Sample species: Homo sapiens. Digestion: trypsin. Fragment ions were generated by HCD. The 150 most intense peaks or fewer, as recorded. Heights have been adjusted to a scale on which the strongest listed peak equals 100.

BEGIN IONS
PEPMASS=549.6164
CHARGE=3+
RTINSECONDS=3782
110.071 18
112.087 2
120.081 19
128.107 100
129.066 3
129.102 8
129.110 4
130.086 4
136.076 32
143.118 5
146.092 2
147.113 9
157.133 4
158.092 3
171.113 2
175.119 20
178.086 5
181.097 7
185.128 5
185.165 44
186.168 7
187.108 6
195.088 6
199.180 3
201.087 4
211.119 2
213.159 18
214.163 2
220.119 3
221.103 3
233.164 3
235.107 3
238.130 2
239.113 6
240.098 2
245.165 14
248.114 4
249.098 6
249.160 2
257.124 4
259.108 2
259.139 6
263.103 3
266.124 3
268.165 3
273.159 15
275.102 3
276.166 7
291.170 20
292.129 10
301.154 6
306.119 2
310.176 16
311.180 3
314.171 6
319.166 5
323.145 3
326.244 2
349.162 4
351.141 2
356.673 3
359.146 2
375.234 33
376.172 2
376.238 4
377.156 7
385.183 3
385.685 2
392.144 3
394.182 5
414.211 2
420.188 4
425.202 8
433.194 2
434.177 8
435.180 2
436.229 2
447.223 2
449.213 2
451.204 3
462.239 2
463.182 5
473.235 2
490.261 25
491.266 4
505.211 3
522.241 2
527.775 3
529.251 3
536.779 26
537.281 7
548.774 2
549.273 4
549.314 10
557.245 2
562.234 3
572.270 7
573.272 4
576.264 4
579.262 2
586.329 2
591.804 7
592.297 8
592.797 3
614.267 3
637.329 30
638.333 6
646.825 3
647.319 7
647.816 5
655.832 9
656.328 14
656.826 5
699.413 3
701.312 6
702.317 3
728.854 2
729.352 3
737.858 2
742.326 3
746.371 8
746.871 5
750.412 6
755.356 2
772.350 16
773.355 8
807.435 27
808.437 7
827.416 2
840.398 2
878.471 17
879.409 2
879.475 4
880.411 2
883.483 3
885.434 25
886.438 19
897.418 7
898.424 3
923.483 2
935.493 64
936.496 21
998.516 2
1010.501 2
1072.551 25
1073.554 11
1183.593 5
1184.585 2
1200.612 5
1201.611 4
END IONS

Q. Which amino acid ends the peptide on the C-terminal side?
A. Arginine (R)

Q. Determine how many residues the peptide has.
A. The peptide is 14 residues long.

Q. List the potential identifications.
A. {"[+42.0106]-LYQQHGAGLFDVTR": 0.99}

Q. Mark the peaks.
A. a1 = 128.107, y9 = 935.493, y3 = 375.234, immonium Y = 136.076, y5 = 637.329, y7 = 807.435, y10 2+ = 536.779, y10 = 1072.551, y4 = 490.261, y9 isotope = 936.496, a2 = 291.170, y1 = 175.119, immonium F = 120.081, immonium H = 110.071, y8 = 878.471, y12-NH3 2+ = 656.328, y10 isotope = 1073.554, int. YQ = 292.129, y12-H2O 2+ = 655.832, y11-NH3 2+ = 592.297, y13 2+ = 746.371, b8 = 897.418, y10 2+ isotope = 537.281, y7 isotope = 808.437, y11-H2O 2+ = 591.804, y2 = 276.166, y6 = 750.412, y2-NH3 = 259.139, y5 isotope = 638.333, b2-H2O = 301.154, int. HG = 195.088, int. QQH = 394.182, y12-NH3 2+ isotope = 656.826, y13 2+ isotope = 746.871, b2 = 319.166, int. GL-CO = 143.118, y11 = 1200.612, y11-NH3 = 1183.593, y4 isotope = 491.266, y8 isotope = 879.475, a1 isotope = 129.110, int. YQQ = 420.188, int. QQ = 257.124, y11 isotope = 1201.611, y3 isotope = 376.238, int. FD = 263.103, y1-NH3 = 158.092, b6 2+ = 385.183, int. QHG = 323.145, int. QH = 266.124, int. QQHG = 451.204, y11-NH3 2+ isotope = 592.797, int. GA = 129.066, int. FD-CO = 235.107, b5 2+ = 356.673, y10-H2O 2+ = 527.775, b8 isotope = 898.424, b3 = 447.223, int. GL = 171.113, b8-H2O isotope = 880.411, y13-NH3 2+ = 737.858, int. YQQH = 557.245, immonium R-NH3 = 112.087, b9 = 1010.501, b8-H2O = 879.409, y4-NH3 = 473.235, b7 = 840.398, b6 2+ isotope = 385.685, b8 2+ = 449.213, int. QH-CO = 238.130